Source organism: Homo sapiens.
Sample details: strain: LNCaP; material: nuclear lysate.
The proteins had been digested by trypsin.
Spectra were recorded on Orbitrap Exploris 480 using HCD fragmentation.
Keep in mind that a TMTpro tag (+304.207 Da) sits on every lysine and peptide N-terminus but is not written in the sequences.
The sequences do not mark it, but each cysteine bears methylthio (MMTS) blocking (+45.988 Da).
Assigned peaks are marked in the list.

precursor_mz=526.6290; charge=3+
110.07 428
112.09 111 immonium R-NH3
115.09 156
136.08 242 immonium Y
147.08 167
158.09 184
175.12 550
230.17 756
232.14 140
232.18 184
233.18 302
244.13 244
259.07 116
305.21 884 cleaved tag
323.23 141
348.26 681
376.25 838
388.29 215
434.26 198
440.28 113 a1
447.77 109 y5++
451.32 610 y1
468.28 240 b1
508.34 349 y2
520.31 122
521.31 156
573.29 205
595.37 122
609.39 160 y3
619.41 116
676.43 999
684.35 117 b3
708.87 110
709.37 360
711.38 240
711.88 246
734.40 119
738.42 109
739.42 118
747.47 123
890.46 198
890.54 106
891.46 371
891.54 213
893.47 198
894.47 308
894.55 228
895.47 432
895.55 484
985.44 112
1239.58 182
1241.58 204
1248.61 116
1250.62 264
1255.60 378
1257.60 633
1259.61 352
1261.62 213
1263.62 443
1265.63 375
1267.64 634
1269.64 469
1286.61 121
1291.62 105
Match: YTDRETGK (confidence 0.90)
Mods: only the fixed ones | Formula: C56[13C]14H114N14[15N]4O22 | Intensity explained: 16% | Cleavages seen: 5 of 7 | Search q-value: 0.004 | From protein: RNA-binding protein FUS (FUS, P35637) | Residues: 325-332 | Precursor neutral mass: 1576.865 Da | Order taken from the database: T2-D3, R4-E5